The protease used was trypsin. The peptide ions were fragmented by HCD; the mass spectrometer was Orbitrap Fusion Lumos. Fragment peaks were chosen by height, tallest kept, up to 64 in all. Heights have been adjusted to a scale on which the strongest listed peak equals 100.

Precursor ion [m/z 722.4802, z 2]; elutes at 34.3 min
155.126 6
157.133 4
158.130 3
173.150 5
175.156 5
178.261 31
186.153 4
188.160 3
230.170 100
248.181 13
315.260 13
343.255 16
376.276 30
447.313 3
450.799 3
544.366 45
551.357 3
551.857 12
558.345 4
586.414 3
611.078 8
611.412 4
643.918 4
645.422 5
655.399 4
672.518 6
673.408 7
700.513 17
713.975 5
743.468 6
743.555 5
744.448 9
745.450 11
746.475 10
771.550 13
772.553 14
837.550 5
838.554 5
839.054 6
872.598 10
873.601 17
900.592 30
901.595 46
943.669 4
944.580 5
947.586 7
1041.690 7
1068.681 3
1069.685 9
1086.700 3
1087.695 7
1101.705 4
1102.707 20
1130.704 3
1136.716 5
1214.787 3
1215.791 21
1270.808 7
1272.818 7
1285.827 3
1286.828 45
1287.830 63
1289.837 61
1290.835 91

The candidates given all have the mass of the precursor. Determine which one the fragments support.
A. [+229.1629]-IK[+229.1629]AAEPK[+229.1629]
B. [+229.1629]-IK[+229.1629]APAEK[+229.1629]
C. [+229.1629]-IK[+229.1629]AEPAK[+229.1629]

[+229.1629]-IK[+229.1629]AEPAK[+229.1629], choice C. A count of matched b and y ions gives 9 for A, 9 for B and 13 for C.

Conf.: 0.99
Fragment assignments: 376.276 is y1, 447.313 is y2, 544.366 is y3, 673.408 is y4, 744.448 is y5, 1101.705 is y6, 551.357 is y6 2+, 343.255 is b1, 700.513 is b2, 771.550 is b3, 900.592 is b4, 450.799 is b4 2+, 1068.681 is b6, 655.399 is y4-H2O, 315.260 is a1, 672.518 is a2, 743.555 is a3, 872.598 is a4, 558.345 is int K[+229.1629]AE, 230.170 is intact tag